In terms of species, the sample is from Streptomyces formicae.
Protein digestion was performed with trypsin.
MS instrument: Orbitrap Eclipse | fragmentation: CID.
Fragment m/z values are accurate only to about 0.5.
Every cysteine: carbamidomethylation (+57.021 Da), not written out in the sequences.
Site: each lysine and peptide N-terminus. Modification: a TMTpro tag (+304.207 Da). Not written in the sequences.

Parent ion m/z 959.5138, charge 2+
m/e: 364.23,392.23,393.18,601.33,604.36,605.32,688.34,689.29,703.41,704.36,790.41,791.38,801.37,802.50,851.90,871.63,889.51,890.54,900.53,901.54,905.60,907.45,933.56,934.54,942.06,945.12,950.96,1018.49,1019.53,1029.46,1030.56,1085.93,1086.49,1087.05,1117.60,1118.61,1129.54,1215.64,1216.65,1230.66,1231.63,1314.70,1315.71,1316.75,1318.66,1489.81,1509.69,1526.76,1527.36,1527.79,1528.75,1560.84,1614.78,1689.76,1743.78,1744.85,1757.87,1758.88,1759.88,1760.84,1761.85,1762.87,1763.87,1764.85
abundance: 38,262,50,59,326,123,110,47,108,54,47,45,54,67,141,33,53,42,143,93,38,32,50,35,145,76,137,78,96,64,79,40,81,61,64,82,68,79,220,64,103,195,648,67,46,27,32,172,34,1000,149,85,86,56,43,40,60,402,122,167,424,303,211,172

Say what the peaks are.
601.33 y7+
688.34 y8+
801.37 y9+
900.53 y10+
1029.46 y11+
1215.64 y13+
1314.70 y14+
1526.76 y16+
392.23 b1+
604.36 b3+
703.41 b4+
790.41 b5+
889.51 b6+
1018.49 b7+
1117.60 b8+
1230.66 b9+
1743.78 b16+
1509.69 y16-NH3+
871.63 b6-H2O+
364.23 a1+
393.18 b1+ isotope
605.32 b3+ isotope
689.29 y8+ isotope
704.36 b4+ isotope
901.54 y10+ isotope
1744.85 b16+ isotope

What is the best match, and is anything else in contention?
SPDVSVEVISGGGAPSR - firm

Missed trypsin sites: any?
None present.

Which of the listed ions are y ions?
y7, y8, y9, y10, y11, y13, y14 and y16.

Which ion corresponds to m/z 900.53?
The signal at m/z 900.53 corresponds to y10+, namely the last 10 residues (VISGGGAPSR), charge 1+.